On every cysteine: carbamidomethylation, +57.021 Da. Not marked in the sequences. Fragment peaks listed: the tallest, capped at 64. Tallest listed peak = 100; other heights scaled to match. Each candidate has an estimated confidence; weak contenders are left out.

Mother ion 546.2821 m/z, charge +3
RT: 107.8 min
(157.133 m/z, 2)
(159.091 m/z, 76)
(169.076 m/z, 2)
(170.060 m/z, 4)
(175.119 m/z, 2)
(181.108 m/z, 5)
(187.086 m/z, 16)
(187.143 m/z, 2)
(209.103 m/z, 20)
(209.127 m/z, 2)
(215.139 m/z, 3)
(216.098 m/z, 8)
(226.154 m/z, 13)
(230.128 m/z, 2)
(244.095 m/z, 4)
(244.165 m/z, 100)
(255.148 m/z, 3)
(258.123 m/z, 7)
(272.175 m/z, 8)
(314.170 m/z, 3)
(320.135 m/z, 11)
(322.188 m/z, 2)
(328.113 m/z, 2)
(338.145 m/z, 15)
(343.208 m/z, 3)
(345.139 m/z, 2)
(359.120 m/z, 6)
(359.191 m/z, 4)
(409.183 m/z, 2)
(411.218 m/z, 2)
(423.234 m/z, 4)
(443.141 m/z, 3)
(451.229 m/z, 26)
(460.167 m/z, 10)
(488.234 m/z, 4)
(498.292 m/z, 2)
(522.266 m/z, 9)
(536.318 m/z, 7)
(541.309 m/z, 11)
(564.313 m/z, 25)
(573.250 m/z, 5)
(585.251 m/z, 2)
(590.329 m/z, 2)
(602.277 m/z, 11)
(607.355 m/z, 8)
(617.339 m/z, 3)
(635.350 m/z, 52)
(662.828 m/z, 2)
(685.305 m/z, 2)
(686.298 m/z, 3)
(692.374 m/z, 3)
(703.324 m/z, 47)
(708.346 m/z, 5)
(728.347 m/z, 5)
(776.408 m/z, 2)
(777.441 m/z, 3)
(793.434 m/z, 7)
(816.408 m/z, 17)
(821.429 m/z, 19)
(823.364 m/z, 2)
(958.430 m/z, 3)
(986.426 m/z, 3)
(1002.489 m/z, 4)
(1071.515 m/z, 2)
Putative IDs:
- HAELLAWITNEDPK, probability 0.99
Chemical formula: C74H113N19O23; Error: -0.7 ppm; Bonds covered: 11 of 13; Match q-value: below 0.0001; Organism: Ruegeria pomeroyi; Precursor neutral mass: 1635.824 Da
Interpreted peaks:
y2 244.17
y3 359.19
y4 488.23
y5 602.28
y6 703.32
y7 816.41
y8 1002.49
b2 209.10
b3 338.15
b4 451.23
b5 564.31
b6 635.35
b7 821.43
b7++ 411.22
y2-H2O 226.15
y5-NH3 585.25
y6-NH3 686.30
b3-H2O 320.14
b6-H2O 617.34
a2 181.11
a4 423.23
a5 536.32
a6 607.36
a7 793.43
int IT-CO 187.14
int IT 215.14
int TN 216.10
int AW-CO 230.13
int AW 258.12
int AEL 314.17
int TNE 345.14
int NED 359.12
int TNED 460.17
imm(W) 159.09

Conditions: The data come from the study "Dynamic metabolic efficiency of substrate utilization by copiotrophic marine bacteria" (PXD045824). Species listed for the study: Alteromonas macleodii and Ruegeria pomeroyi DSS-3. Experimental condition: strain: DSS-3; material: cells; medium: acetate. Digestion enzyme: trypsin. The instrument was Orbitrap Fusion.